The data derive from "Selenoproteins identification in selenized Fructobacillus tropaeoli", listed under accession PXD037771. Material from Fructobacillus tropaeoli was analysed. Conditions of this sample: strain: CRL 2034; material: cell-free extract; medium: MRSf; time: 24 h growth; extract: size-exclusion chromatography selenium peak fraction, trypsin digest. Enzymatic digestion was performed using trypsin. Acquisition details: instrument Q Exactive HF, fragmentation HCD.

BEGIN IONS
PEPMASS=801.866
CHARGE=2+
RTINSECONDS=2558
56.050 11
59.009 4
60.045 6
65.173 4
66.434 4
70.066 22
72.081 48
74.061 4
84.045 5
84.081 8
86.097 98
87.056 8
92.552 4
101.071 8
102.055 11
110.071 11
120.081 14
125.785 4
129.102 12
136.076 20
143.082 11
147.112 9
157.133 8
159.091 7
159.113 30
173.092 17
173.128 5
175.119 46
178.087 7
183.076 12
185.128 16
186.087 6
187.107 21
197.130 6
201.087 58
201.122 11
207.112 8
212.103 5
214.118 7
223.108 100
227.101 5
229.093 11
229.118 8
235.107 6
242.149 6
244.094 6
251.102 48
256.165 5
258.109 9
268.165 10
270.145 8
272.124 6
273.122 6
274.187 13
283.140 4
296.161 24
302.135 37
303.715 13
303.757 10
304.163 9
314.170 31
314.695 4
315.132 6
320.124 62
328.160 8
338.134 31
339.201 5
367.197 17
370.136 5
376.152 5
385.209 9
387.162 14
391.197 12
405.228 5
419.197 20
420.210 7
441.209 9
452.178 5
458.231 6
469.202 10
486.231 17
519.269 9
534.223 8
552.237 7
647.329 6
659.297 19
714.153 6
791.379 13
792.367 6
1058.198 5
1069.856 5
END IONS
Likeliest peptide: SYSVDLM[Oxidation]GSQNMVR (high)
Mods: oxidation on M7 | Cleavages seen: 8 of 13 | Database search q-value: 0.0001 | Species: Fructobacillus tropaeoli | Residues the ladder does not order: S1-Y2, V4-M7, G8-S9
Peak annotations: a2 = 223.108; imm(L/I) = 86.097; b3-H2O = 320.124; b2 = 251.102; imm(V) = 72.081; y1 = 175.119; internal SVD = 302.135; b3 = 338.134; internal SV-CO = 159.113; internal SV = 187.107; imm(Y) = 136.076; internal GSQN = 387.162; y7 = 791.379; y2 = 274.187; internal DL-CO = 201.122; y4 = 519.269; imm(Q) = 101.071; b5-H2O = 534.223; imm(N) = 87.056; internal DL = 229.118; a1 = 60.045; y5 = 647.329; y3 = 405.228; internal DLM[Oxidation] = 376.152; imm(Q-NH3) = 84.045